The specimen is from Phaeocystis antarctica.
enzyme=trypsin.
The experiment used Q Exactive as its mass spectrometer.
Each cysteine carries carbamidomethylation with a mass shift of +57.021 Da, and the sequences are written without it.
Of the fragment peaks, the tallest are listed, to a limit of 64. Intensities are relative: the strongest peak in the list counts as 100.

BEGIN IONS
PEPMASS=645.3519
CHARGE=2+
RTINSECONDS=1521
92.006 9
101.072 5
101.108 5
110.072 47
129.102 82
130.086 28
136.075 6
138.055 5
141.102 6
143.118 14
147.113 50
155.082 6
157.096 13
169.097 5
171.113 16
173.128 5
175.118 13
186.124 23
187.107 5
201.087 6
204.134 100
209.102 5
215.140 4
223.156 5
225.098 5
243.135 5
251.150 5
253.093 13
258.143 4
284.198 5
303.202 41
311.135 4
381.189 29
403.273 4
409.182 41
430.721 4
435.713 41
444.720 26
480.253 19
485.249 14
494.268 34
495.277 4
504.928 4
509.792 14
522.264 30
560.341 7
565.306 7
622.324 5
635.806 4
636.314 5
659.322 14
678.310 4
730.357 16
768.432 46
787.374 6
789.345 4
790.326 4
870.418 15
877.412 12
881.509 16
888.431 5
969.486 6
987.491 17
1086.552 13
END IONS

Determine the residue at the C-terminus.
Lysine [K].

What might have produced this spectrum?
1. GVDHIHAGTVVGK (confidence 0.99)

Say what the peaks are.
147.11 is y1, 204.13 is y2, 303.20 is y3, 560.34 is y6, 768.43 is y8, 881.51 is y9, 509.79 is y10++, 157.10 is b2, 409.18 is b4, 522.26 is b5, 659.32 is b6, 730.36 is b7, 787.37 is b8, 888.43 is b9, 444.72 is b9++, 987.49 is b10, 1086.55 is b11, 130.09 is y1-NH3, 186.12 is y2-H2O, 187.11 is y2-NH3, 870.42 is b9-H2O, 435.71 is b9-H2O++, 969.49 is b10-H2O, 485.25 is b10-H2O++, 129.10 is a2, 381.19 is a4, 494.27 is a5, 209.10 is internal HA, 223.16 is internal HI-CO, 225.10 is internal DH-CO, 251.15 is internal HI, 253.09 is internal DH, 258.14 is internal GTV, 101.11 is imm(K), 110.07 is imm(H)

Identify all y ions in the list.
y1, y2, y3, y6, y8, y9 and y10.